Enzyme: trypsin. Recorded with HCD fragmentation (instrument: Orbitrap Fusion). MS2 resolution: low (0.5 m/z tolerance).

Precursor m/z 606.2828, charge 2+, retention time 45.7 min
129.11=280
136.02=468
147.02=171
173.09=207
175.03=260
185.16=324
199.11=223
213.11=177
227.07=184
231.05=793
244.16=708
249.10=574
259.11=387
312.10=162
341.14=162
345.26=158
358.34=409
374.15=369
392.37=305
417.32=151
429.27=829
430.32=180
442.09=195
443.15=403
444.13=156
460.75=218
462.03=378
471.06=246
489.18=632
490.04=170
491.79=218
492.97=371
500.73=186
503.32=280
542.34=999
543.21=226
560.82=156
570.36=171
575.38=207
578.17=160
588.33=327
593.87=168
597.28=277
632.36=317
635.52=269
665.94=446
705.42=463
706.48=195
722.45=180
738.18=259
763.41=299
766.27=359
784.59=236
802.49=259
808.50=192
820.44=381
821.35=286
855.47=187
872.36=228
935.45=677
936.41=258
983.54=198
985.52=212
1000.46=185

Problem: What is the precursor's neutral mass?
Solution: In daltons, 1210.551, from (m/z − 1.00728) × 2.

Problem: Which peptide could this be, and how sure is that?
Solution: EFDDYIANPK
Assignment confidence: 0.99
Competing matches: nothing close

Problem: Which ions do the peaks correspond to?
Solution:
129.11 y1-H2O
136.02 immonium Y
147.02 y1
244.16 y2
249.10 a2
259.11 b2-H2O
358.34 y3
374.15 b3-H2O
429.27 y4
430.32 y4 iso1
489.18 b4-H2O
490.04 b4-H2O iso1
542.34 y5
543.21 y5 iso1
597.28 precursor-H2O++
705.42 y6
706.48 y6 iso1
820.44 y7
935.45 y8
936.41 y8 iso1

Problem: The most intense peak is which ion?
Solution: Ion: y5. m/z: 542.34. Corresponds to the last 5 residues (IANPK), charge 1+.

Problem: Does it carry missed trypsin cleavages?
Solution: Count: 0.

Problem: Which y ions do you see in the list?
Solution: y1, y2, y3, y4, y5, y6, y7 and y8.

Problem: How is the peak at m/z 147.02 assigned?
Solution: You are looking at y1 at m/z 147.02, which corresponds to the last residue (K), charge 1+.